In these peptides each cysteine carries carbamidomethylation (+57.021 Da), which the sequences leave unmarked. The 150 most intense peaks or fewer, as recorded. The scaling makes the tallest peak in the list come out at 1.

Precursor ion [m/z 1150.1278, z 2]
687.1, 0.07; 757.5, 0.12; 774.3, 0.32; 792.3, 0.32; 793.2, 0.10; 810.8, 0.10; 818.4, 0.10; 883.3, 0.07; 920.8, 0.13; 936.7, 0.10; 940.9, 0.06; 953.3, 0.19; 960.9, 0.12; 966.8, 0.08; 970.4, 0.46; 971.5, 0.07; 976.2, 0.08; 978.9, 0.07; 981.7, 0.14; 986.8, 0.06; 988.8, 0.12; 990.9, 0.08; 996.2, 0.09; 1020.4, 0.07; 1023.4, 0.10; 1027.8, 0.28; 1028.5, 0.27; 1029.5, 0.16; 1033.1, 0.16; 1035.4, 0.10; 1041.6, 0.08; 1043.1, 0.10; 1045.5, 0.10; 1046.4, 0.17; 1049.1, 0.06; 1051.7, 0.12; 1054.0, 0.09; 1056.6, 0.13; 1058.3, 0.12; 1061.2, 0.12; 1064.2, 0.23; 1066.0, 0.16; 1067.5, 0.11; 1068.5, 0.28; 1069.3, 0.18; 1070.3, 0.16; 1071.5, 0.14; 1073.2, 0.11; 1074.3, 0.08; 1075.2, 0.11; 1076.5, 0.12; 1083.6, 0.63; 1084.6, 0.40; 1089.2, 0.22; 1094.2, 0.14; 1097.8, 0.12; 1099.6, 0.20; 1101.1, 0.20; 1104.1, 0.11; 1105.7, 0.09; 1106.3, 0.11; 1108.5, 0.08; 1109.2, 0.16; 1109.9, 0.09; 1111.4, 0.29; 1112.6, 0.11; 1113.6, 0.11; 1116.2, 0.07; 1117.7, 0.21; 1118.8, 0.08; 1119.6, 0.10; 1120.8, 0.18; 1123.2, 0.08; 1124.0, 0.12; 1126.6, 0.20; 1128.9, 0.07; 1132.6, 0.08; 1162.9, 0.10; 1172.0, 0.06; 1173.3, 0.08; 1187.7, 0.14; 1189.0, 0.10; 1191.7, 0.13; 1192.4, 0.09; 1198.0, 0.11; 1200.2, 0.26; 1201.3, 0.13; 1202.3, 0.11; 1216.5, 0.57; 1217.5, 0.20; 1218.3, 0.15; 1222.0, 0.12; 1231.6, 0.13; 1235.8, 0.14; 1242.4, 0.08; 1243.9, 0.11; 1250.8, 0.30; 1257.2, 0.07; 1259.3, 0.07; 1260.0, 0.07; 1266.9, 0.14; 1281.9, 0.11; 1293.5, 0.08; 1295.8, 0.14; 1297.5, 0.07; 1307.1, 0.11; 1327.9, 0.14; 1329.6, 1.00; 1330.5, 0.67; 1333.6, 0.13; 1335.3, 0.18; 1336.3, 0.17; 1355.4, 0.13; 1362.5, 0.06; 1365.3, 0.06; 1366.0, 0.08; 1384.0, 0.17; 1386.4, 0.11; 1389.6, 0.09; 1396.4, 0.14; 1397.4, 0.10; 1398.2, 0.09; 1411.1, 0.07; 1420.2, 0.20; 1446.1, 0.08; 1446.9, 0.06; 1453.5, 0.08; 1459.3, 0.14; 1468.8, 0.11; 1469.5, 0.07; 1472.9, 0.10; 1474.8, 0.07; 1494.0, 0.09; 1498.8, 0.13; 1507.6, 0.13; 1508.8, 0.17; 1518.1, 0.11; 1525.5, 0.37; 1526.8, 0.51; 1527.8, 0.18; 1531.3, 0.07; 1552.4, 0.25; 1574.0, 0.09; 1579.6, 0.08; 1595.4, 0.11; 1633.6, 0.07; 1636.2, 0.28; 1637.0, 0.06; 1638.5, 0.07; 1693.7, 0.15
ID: HIADLAGNPDLVLPVPAFNVIN
Confidence in the match: highly likely
Mods: none; Calculated mass: 2298.2372 Da; Intensity explained: 22%; Precursor neutral mass: 2298.241 Da; Specificity: one end was not made by the enzyme; Order not shown by the fragments: H1-N8, P9-V12, P14-V15, P16-N22
Matched peaks: b13 = 1329.6; b13 isotope = 1330.5; y10 = 1083.6; b12 = 1216.5; y9 = 970.4; y10 isotope = 1084.6; b8 = 792.3; y7 = 774.3; b12 isotope = 1217.5; y14 or b15-H2O = 1507.6; b8 isotope = 793.2; y9 isotope = 971.5

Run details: The proteins underwent trypsin digestion. These are CID spectra. Fragments were measured at unit resolution, so match them within 0.5 m/z.